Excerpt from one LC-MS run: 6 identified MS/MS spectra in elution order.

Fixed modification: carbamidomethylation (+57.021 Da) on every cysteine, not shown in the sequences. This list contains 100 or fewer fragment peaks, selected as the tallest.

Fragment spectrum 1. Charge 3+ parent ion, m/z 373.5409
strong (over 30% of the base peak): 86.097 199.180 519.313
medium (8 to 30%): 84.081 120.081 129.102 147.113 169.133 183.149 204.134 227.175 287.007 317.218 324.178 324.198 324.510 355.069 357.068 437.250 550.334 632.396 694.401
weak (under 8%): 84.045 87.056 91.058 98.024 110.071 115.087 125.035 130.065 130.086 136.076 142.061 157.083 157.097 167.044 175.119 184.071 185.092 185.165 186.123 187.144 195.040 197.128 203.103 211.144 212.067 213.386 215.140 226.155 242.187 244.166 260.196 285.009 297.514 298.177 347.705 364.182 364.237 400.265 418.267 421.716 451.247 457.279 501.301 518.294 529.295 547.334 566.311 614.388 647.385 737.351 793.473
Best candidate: NNPVFFRPK
Certainty: 90%
Alternatives: -
Bond coverage: 7 of 8
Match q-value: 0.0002
Observed mass: 1117.601 Da
Interpreted peaks:
ion	m/z
y_1-H2O	129.102
y_7-NH3^2	437.250
immonium K-NH3	84.081
immonium F	120.081
y_1	147.113
y_5	694.401
a_1	87.056
y_1-NH3	130.086
y_4	547.334
y_6	793.473
y_5^2	347.705
b_2-NH3	212.067
y_3	400.265
y_2	244.166
y_7^3	297.514
y_2-H2O	226.155

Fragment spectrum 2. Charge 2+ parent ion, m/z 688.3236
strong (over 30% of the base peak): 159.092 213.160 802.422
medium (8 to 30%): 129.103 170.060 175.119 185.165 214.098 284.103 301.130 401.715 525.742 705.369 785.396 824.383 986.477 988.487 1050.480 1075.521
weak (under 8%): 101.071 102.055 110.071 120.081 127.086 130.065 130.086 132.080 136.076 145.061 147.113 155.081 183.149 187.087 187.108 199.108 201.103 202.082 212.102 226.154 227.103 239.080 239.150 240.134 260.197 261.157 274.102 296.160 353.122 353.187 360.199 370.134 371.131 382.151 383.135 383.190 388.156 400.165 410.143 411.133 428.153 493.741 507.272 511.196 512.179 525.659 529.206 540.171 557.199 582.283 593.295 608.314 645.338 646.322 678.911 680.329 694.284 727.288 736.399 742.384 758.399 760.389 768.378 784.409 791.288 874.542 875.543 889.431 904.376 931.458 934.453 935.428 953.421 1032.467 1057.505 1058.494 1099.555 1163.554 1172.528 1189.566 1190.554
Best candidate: WNSGEPPTFGQR
Certainty: 99%
Alternatives: -
Bond coverage: 10 of 11
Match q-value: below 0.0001
Observed mass: 1374.633 Da
Interpreted peaks:
ion	m/z
y_7	802.422
immonium W	159.092
b_2-NH3	284.103
y_10	1075.521
y_7^2	401.715
y_9	988.487
y_6	705.369
y_7-NH3	785.396
b_2	301.130
y_1	175.119
y_11	1189.566
internal PT	199.108
internal EP	227.103
y_5	608.314
y_3	360.199
b_3	388.156
y_4	507.272
b_5-NH3	557.199
y_6^2	353.187
b_3-NH3	371.131
internal NS	202.082
y_8	931.458
y_7-H2O	784.409
immonium F	120.081
immonium E	102.055
b_4-NH3	428.153
internal SGE	274.102
y_10-H2O	1057.505
internal PPT	296.160
immonium Q	101.071
y_11-NH3	1172.528
internal SG	145.061
y_10-NH3	1058.494
Apparently also in the isolation window: VILPEGSSGM[Oxidation]ELK (2+), giving y_1 147.113, b_2 213.160, y_2 260.197, y_5 593.295, y_6 680.329, y_8 824.383, y_9 953.421, y_10 1050.480

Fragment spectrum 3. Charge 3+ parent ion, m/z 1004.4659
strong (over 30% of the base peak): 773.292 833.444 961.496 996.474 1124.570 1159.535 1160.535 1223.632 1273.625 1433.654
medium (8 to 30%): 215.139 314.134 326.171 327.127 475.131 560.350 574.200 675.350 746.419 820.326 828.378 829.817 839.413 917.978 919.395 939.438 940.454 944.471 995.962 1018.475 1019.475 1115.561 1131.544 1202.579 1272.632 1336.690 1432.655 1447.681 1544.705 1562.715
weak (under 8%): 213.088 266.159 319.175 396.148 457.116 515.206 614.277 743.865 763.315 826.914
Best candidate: QDGGGEHM[Oxidation]FSVTPDNSLVYQSADLKGSR
Certainty: 90%
Alternatives: -
Bond coverage: 8 of 27
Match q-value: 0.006
Observed mass: 3010.376 Da
Interpreted peaks:
ion	m/z
y_10	1124.570
y_11	1223.632
y_9	961.496
y_8	833.444
y_27-NH3^2	1433.654
y_5	560.350
internal PDN	327.127
internal TPD	314.134
y_9-NH3	944.471
y_7	746.419
b_16-NH3^2	829.817
y_15^2	826.914
y_3	319.175

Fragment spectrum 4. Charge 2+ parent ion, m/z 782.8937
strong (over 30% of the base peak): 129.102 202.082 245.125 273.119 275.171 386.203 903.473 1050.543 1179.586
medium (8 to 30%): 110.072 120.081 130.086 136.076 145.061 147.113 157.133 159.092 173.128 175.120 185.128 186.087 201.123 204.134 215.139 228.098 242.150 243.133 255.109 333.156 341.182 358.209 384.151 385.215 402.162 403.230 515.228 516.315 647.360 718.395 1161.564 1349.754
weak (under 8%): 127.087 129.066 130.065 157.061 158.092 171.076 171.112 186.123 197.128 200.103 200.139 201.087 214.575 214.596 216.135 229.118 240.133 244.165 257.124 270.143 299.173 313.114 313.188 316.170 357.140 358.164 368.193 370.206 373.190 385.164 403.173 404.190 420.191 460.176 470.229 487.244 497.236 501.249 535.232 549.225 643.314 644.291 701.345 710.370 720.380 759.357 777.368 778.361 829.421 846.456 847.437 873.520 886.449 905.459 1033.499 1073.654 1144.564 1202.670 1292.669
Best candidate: SGGAIEFGQAMLQAGK
Certainty: 99%
Alternatives: -
Bond coverage: 14 of 15
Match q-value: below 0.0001
Observed mass: 1563.773 Da
Interpreted peaks:
ion	m/z
b_4	273.119
b_3	202.082
y_1-H2O	129.102
y_10	1050.543
a_4	245.125
y_9	903.473
b_5	386.203
y_11	1179.586
y_3	275.171
y_4	403.230
immonium F	120.081
y_5	516.315
y_2	204.134
a_5	358.209
y_7	718.395
b_4-H2O	255.109
internal IE-CO	215.139
y_6	647.360
b_2	145.061
internal IE	243.133
y_1	147.113
internal LQ	242.150
internal GQ	186.087
y_11-H2O	1161.564
internal FGQ	333.156
internal AI-CO	157.133
y_1-NH3	130.086
internal AI	185.128
internal GQA	257.124
y_12	1292.669
b_6-H2O	497.236
y_8-NH3	829.421
y_2-H2O	186.123
internal GA	129.066
b_5-H2O	368.193
internal MLQ	373.190
internal GQ-CO	158.092
internal LQA	313.188
internal QA	200.103
internal GGAI	299.173
y_8	846.456
internal AML	316.170
y_9-NH3	886.449
b_12-H2O	1144.564

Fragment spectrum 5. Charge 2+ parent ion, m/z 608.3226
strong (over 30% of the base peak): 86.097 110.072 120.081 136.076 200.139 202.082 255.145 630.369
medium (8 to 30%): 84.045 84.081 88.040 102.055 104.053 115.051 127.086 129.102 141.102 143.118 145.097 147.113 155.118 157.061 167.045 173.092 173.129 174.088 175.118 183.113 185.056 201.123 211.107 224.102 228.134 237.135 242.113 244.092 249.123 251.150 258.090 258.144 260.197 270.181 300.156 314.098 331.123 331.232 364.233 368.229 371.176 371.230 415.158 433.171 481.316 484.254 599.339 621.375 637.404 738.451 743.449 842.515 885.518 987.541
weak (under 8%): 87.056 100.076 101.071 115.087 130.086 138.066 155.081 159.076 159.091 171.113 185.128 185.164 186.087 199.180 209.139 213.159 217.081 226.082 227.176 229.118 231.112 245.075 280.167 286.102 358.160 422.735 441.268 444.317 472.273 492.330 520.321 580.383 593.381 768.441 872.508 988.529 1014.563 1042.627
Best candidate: SNEFTGVLLHV
Certainty: 99%
Alternatives: -
Bond coverage: 8 of 10
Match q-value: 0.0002
Observed mass: 1214.631 Da
Interpreted peaks:
ion	m/z
immonium L/I	86.097
y_2	255.145
b_2	202.082
immonium F	120.081
immonium H	110.072
b_3	331.123
b_2-NH3	185.056
b_3-NH3	314.098
y_3	368.229
y_7	738.451
immonium E	102.055
y_4	481.316
y_6	637.404
immonium E-H2O	84.045
y_2-H2O	237.135
y_8	885.518
a_2	174.088
internal LLH	364.233
internal TGV	258.144
internal TGVL	371.230
internal GVL	270.181
immonium N	87.056
y_5	580.383
y_1-H2O	100.076
y_9	1014.563
Apparently also in the isolation window: NLDEIADLALK (2+), giving y_1 147.113, b_2 228.134, y_2 260.197, y_3 331.232, y_4 444.317, y_8 872.508, y_9 987.541

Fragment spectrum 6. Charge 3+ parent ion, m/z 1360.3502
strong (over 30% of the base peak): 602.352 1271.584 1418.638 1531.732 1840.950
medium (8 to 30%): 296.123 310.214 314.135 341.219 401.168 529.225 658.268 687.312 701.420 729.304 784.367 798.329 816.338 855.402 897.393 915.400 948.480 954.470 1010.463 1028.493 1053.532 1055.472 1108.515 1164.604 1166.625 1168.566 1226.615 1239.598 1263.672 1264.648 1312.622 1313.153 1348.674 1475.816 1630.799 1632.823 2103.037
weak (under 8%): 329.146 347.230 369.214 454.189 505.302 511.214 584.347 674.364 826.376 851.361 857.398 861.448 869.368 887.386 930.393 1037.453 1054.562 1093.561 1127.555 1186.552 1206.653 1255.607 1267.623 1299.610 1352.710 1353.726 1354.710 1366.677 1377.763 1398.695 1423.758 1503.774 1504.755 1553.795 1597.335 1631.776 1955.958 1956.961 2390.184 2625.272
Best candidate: GTPSESQEASVLVVAPHSSIFDPLVLFYCSCVPSAISK
Certainty: 99%
Alternatives: -
Bond coverage: 20 of 37
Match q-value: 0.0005
Observed mass: 4078.029 Da
Interpreted peaks:
ion	m/z
y_6	602.352
y_16	1840.950
y_11	1271.584
y_12	1418.638
y_13	1531.732
y_10	1108.515
y_9	948.480
internal PSE-H2O	296.123
internal PSESQE	658.268
internal PSE	314.135
b_8-H2O	798.329
y_14	1630.799
b_8	816.338
b_21-H2O^2	1053.532
internal PSES	401.168
internal PSESQ	529.225
b_11-H2O	1055.472
y_7	701.420
b_23^2	1168.566
internal PLV	310.214
y_18	2103.037
internal PSAI	369.214
y_17 iso1	1956.961
b_13-H2O	1267.623
y_8	861.448
b_9-H2O	869.368
y_22-NH3^2	1255.607
b_12	1186.552
y_27^2	1503.774
y_3	347.230
y_21	2390.184
b_14-H2O	1366.677
y_6-H2O	584.347
y_17	1955.958
b_9	887.386
internal QEA	329.146
b_5-H2O	454.189
y_5	505.302

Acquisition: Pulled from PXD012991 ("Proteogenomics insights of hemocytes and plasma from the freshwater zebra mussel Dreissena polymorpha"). Source organism: Dreissena polymorpha. Proteins were cut into peptides with trypsin. These spectra were measured on Q Exactive.